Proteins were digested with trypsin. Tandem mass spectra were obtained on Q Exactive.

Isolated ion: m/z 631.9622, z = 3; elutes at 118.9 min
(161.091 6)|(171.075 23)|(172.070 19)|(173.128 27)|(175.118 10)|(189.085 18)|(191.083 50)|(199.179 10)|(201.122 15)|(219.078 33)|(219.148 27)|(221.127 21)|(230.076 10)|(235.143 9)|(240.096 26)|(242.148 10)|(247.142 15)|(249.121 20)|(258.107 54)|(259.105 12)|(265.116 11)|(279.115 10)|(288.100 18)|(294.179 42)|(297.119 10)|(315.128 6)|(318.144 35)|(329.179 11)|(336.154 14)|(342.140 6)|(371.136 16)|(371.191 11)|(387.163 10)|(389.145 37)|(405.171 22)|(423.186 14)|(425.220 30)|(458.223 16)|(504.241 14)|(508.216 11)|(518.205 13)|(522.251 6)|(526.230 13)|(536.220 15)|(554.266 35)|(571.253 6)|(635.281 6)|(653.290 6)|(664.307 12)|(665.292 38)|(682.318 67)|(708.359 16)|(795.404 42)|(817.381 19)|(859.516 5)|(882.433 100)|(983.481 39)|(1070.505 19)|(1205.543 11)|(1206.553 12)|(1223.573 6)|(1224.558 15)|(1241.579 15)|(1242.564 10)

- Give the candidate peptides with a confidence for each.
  {"MSSTFVGNSTSIQEMFK": "99%"}

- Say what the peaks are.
  y2 294.18
y3 425.22
y4 554.27
y5 682.32
y6 795.40
y7 882.43
y8 983.48
y9 1070.51
y11 1241.58
b2 219.08
b6 653.29
y5-H2O 664.31
y5-NH3 665.29
y11-H2O 1223.57
y11-NH3 1224.56
b3-H2O 288.10
b4-H2O 389.15
b5-H2O 536.22
b6-H2O 635.28
a2 191.08
internal ST-CO 161.09
internal ST-H2O 171.08
internal GN 172.07
internal SI-CO 173.13
internal ST 189.09
internal SI 201.12
internal FV-CO 219.15
internal TF-CO 221.13
internal QE-H2O 240.10
internal IQ 242.15
internal FV 247.14
internal TF 249.12
internal QE 258.11
internal MF 279.12
internal STF-H2O 318.14
internal SIQ 329.18
internal STF 336.15
internal IQE 371.19
internal SSTF 423.19
internal SIQE 458.22

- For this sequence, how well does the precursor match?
  The theoretical m/z is 631.9622, which gives an error of 0.0 ppm.

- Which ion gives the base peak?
  It is y7 at m/z 882.433: the last 7 residues (SIQEMFK), charge 1+.

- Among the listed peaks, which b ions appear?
  b2 and b6.

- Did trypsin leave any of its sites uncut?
  Zero.